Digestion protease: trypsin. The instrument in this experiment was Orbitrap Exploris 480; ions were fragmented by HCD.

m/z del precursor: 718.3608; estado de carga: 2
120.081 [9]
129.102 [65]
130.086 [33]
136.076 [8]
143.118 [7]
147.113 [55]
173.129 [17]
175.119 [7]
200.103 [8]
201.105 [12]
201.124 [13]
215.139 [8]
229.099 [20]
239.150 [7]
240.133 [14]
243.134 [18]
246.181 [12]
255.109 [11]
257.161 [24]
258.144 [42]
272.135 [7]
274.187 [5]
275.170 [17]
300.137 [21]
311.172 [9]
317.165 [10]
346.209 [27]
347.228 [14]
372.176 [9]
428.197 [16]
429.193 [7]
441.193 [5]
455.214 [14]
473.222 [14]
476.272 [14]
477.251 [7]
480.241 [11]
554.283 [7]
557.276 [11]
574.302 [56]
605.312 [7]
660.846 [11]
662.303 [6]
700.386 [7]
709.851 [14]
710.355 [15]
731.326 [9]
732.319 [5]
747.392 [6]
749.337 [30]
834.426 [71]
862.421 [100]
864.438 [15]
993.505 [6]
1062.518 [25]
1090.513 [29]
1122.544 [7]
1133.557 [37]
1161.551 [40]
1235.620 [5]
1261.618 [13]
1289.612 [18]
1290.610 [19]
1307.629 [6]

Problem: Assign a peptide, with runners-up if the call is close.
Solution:
1. DRWGFSIPMAQK [almost certain, 99%]

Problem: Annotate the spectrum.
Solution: 120.081: immonium F | 129.102: y1-H2O | 130.086: y1-NH3 | 147.113: y1 | 173.129: SI-CO internal | 200.103: AQ internal | 201.105: PM-CO internal | 201.124: SI internal | 229.099: PM internal | 255.109: b2-NH3 | 257.161: y2-H2O | 258.144: y2-NH3 | 272.135: b2 | 275.170: y2 | 300.137: PMA internal | 346.209: y3 | 428.197: PMAQ internal | 441.193: b3-NH3 | 477.251: y4 | 480.241: b8^2+ | 557.276: y5-NH3 | 574.302: y5 | 660.846: y11^2+ | 662.303: b5 | 709.851: precursor-NH3^2+ | 710.355: precursor-NH3^2+ iso1 | 731.326: b6-H2O | 749.337: b6 | 834.426: a7 | 862.421: b7 | 1062.518: a9 | 1090.513: b9 | 1133.557: a10 | 1161.551: b10 | 1261.618: a11 | 1289.612: b11 | 1290.610: b11 iso1

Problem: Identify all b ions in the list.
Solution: b2, b5, b6, b7, b8, b9, b10 and b11.

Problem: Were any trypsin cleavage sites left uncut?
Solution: 1 missed, following R2.